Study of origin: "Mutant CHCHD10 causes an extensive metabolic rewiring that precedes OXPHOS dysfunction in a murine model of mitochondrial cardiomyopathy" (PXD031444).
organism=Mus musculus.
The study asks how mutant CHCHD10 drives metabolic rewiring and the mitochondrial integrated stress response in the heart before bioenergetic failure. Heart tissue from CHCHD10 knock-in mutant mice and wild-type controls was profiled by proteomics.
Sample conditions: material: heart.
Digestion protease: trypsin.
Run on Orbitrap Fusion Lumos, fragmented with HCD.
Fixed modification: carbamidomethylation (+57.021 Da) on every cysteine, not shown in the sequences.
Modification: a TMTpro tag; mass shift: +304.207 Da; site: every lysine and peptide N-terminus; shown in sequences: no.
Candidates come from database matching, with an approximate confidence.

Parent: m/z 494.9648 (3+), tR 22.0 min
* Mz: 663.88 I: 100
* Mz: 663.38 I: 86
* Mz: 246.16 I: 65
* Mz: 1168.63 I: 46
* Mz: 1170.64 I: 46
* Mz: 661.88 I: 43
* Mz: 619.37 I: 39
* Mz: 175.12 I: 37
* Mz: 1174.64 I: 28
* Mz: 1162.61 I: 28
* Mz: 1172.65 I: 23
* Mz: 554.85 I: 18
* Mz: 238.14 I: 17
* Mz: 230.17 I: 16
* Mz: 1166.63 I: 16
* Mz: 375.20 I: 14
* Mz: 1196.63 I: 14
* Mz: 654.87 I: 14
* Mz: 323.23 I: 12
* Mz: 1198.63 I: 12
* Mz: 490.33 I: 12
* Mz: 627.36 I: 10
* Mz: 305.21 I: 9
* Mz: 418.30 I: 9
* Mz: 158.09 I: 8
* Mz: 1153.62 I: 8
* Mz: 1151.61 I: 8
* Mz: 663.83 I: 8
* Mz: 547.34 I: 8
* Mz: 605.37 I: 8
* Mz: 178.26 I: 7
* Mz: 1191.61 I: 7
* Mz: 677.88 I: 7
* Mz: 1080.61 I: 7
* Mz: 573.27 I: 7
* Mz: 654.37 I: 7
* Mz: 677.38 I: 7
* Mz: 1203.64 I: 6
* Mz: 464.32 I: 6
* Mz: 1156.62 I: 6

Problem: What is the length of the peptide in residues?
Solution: 7 residues.

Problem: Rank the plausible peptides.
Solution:
1) LEKEEAR - 99%

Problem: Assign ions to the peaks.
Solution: y2 at 246.16 | b5++ at 619.37 | y1 at 175.12 | b4++ at 554.85 | y3 at 375.20 | b3++ at 490.33 | intact tag at 305.21 | b1 at 418.30 | y1-NH3 at 158.09 | b2 at 547.34

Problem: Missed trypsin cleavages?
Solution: Uncut after K3; total 1.

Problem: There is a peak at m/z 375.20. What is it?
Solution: m/z: 375.20 | Ion: y3 | Description: the last 3 residues (EAR), charge 1+